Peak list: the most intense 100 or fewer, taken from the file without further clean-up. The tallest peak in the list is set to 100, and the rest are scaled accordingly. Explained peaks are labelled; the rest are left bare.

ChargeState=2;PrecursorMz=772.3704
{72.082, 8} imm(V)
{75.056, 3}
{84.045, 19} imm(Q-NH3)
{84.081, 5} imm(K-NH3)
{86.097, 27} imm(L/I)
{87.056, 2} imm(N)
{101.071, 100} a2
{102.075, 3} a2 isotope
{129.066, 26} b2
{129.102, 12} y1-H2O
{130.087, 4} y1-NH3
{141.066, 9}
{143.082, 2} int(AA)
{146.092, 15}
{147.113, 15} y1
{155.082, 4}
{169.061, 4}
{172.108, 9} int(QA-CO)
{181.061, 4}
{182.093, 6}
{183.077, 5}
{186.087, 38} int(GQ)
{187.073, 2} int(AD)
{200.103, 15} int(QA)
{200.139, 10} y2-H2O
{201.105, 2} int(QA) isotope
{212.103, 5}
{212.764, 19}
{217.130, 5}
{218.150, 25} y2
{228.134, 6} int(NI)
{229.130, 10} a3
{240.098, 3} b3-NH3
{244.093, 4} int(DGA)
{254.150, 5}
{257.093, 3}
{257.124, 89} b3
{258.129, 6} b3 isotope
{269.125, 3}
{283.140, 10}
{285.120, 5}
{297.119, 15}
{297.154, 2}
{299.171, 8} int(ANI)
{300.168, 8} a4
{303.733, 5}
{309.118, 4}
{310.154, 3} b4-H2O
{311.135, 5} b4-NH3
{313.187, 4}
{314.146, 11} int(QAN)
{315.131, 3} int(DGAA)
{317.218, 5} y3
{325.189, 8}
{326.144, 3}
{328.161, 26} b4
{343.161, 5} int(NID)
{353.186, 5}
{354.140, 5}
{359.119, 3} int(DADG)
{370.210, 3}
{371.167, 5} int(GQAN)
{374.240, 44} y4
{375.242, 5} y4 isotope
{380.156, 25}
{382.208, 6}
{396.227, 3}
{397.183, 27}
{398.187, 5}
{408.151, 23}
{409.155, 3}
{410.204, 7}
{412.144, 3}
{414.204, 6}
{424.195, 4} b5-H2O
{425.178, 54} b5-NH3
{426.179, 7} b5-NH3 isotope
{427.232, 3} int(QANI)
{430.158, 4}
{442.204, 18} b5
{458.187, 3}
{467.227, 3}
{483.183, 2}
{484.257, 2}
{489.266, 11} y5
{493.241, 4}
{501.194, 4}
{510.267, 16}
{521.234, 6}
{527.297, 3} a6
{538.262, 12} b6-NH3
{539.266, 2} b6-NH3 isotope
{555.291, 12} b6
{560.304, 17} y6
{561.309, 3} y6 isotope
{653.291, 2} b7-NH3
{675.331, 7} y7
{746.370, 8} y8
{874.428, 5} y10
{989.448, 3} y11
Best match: AGQANIDGAADADGVAK
How sure: near certain, 99%
Molecular formula: C62H102N20O26
Calculated monoisotopic mass: 1542.7274 Da
Mass error: -0.8 ppm
Explained intensity: 71%
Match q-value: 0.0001
Source protein: Exopolysaccharide export protein/domain GumC/Wzc1 (GumC) (R53137_KAKDMLNK_00104, A0ABN9YNG7)
Residues: 3748-3764
Observed mass: 1542.726 Da

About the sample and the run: The sample comes from Fructobacillus tropaeoli. The sample: strain: CRL 2034; material: cell-free extract; medium: MRSf; time: 24 h growth; extract: size-exclusion chromatography selenium peak fraction, trypsin digest. enzyme=trypsin. Fragmentation by HCD; spectra measured on Q Exactive HF.